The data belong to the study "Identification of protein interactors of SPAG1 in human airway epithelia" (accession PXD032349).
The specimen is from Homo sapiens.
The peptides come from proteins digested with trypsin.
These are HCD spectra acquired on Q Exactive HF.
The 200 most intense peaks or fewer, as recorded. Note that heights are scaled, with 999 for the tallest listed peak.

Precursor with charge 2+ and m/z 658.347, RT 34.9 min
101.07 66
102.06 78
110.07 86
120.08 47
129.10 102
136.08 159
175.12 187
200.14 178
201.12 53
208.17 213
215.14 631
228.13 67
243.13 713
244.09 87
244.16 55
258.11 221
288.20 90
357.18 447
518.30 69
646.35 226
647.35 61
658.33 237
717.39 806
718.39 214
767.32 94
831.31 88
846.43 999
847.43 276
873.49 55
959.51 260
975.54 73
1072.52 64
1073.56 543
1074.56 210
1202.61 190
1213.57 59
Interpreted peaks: 175.12 = y(1) | 288.20 = y(2) | 518.30 = y(4) | 646.35 = y(5) | 717.39 = y(6) | 846.43 = y(7) | 959.51 = y(8) | 1073.56 = y(9) | 1202.61 = y(10) | 243.13 = b(2) | 357.18 = b(3) | 215.14 = a(2) | 200.14 = internal NL-CO | 228.13 = internal NL | 244.09 = internal EN | 101.07 = imm Q | 102.06 = imm E | 647.35 = y(5) M+1 | 718.39 = y(6) M+1 | 847.43 = y(7) M+1 | 1074.56 = y(9) M+1
Possible identities:
1. IENLEAQTELR (99%)
Modifications: none | Matched intensity: 80% | Bonds covered: 9 of 10 | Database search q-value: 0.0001 | From protein: Dynein axonemal assembly factor 1 (DNAAF1, Q8NEP3) | Residues: 144-154 | Protein's organism: Homo sapiens